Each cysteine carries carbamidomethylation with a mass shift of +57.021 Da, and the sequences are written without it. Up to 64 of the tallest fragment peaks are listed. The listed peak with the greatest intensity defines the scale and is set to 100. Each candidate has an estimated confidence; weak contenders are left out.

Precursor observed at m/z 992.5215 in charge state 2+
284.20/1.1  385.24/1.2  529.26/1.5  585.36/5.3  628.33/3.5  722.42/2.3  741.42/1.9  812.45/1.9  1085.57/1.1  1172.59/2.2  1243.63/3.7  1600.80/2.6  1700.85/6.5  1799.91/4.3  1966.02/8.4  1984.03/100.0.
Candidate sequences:
* ALVTGGEIASTFDHPELVK (0.99)
Elemental formula: C89H142N22O29
Calculated mass: 1983.0313 Da
Share of listed intensity explained: 92%
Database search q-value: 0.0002
Organism: Mus musculus
Termini: one end was not made by the enzyme
Residues the ladder does not order: A1-L2, G5-E7, T11-D13, P15-K19
Ions assigned:
284.20,b3
385.24,b4
585.36,y5
628.33,b7
722.42,y6
741.42,b8
812.45,b9
1085.57,y9
1172.59,y10
1243.63,y11
1700.85,y16
1799.91,y17
1984.03,prec

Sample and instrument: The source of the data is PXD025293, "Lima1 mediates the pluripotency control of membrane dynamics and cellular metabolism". The sample was prepared from Mus musculus. The study examines the role of Lima1 in mouse embryos and pluripotent stem cells, including its control by the naive pluripotency circuit and its function in membrane blebbing and mitochondrial energetics. This proteomics dataset identifies potential Lima1 interactors by proximity-dependent biotinylation followed by enrichment of biotinylated peptides. Recorded for this sample: treatment: proximity-dependent biotinylation of Lima1 interactors; extract: anti-biotin antibody enrichment of biotinylated peptides. The digesting enzyme was trypsin. Tandem mass spectra were obtained on timsTOF Pro. Fragment peaks have been charge-reduced to 1+ wherever their charge could be determined.